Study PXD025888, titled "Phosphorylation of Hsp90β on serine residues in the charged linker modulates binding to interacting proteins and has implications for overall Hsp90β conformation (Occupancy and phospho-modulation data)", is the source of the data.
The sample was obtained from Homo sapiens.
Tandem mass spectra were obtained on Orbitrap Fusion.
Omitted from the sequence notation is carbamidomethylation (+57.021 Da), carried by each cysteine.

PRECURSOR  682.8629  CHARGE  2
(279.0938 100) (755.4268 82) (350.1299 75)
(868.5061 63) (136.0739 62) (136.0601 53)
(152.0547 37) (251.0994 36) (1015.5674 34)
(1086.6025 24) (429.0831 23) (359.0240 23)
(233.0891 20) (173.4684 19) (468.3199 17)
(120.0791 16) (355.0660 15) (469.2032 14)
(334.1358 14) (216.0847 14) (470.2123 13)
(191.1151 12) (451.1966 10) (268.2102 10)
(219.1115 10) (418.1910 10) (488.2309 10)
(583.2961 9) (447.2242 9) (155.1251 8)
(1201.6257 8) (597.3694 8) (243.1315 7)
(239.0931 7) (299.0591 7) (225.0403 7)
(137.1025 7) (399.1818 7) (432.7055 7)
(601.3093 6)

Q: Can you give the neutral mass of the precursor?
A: 1363.711 Da = 2 × (m/z − 1.00728).

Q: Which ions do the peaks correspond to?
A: 155.1251 = y1 +K[Label:13C(6)15N(2)] | 268.2102 = y2 +I | 468.3199 = y4 +SL | 597.3694 = y5 +E | 755.4268 = y7 +AS | 868.5061 = y8 +L | 1015.5674 = y9 +F | 1086.6025 = y10 +A | 1201.6257 = y11 +D | 601.3093 = y11(2+) | 279.0938 = b2 +YD | 350.1299 = b3 +A | 251.0994 = a2 | 191.1151 = internal AF-28 | 219.1115 = internal AF | 334.1358 = internal DAF | 120.0791 = imm(F) | 136.0739 = imm(Y)

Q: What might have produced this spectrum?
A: YDAFLASESLIK[Label:13C(6)15N(2)]
Match probability: 99%
Could also be: nothing close

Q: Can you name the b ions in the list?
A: b2 and b3.

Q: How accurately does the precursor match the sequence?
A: m/z calculated: 682.8630. Resulting error: -0.2 ppm.